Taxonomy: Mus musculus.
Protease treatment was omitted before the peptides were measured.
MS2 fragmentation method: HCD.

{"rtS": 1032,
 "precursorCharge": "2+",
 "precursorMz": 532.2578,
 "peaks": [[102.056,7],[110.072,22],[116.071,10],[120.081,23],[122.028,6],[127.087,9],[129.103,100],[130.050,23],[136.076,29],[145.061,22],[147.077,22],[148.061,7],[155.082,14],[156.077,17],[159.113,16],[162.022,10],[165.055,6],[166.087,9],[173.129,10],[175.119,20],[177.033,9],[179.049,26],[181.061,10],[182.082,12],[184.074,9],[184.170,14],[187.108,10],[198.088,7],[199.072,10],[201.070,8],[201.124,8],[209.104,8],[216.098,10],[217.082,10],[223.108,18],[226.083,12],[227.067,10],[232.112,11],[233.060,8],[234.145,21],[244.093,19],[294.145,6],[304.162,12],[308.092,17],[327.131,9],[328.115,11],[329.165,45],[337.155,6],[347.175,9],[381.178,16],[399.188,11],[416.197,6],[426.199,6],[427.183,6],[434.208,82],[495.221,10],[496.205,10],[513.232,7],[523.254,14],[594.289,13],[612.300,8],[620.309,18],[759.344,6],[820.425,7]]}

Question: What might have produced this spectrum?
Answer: QDTVSVPCKS
Conf.: firm

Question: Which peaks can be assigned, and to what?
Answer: 234.15 = y2, 337.16 = y3, 434.21 = y4, 620.31 = y6, 820.43 = y8, 244.09 = b2, 416.20 = y4-H2O, 226.08 = b2-H2O, 227.07 = b2-NH3, 327.13 = b3-H2O, 328.12 = b3-NH3, 426.20 = b4-H2O, 427.18 = b4-NH3, 513.23 = b5-H2O, 612.30 = b6-H2O, 216.10 = a2, 523.25 = parent-H2O 2+, 329.17 = internal PCK

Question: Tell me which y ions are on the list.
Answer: y2, y3, y4, y6 and y8.

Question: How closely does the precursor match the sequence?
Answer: The theoretical value, m/z 532.2581, yields a relative error of -0.5 ppm.

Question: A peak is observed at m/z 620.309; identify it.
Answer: What appears at m/z 620.309 is y6, namely the last 6 residues (SVPCKS), charge 1+.